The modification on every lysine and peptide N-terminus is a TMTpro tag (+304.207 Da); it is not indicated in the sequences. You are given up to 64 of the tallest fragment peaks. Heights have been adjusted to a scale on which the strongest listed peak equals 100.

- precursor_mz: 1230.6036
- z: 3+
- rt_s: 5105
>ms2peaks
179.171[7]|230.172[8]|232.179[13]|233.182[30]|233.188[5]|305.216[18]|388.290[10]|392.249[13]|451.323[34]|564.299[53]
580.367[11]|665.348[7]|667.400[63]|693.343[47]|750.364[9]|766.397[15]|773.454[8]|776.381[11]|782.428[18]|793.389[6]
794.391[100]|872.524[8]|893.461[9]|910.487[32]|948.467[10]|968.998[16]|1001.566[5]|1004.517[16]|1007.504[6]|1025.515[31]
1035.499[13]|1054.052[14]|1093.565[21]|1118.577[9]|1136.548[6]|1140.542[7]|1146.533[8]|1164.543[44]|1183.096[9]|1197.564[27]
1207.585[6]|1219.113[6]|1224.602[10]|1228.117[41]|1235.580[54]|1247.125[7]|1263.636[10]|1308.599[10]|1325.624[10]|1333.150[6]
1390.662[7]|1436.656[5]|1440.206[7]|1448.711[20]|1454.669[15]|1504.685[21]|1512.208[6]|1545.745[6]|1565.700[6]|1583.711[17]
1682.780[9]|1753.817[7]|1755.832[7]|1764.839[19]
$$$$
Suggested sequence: SGDETPGSEAPGDKAVEEQGDDQDSEK [very high]
Modifications: only the fixed ones
Formula: C133[13C]21H244N34[15N]6O63
Precursor mass error: +6.6 ppm
Matched intensity: 89%
Bonds covered: 22 of 26
Order taken from the database: G2-D3, P6-G7, P11-D13
What each peak is:
305.216  intact tag
392.249  b1
451.323  y1
564.299  b3
580.367  y2
665.348  a4
667.400  y3
693.343  b4
766.397  a5
773.454  int(PGDKA)
776.381  b5-18
782.428  y4
794.391  b5
872.524  int(PGDKAV)
893.461  y5-17
910.487  y5
948.467  b7
968.998  b14(2+)
1004.517  b15(2+)
1007.504  y6-18
1025.515  y6
1035.499  b8
1054.052  b16(2+)
1093.565  y14(2+)
1118.577  b17(2+)
1136.548  a9
1140.542  y7
1146.533  b9-18
1164.543  b9
1183.096  b18(2+)
1197.564  y8
1207.585  a10
1219.113  y17-18(2+)
1224.602  precursor-18(3+)
1228.117  y17(2+)
1235.580  b10
1247.125  b19(2+)
1263.636  y18(2+)
1308.599  y9-17
1325.624  y9
1333.150  b21(2+)
1390.662  b22(2+)
1436.656  y10-18
1440.206  y22-17(2+)
1448.711  y22(2+)
1454.669  y10
1504.685  b13
1512.208  b24(2+)
1565.700  y11-18
1583.711  y11
1682.780  y12
1753.817  y13

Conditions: The sample was obtained from Mus musculus. Protease for the digest: trypsin. Recorded with HCD fragmentation (instrument: Orbitrap Exploris 480).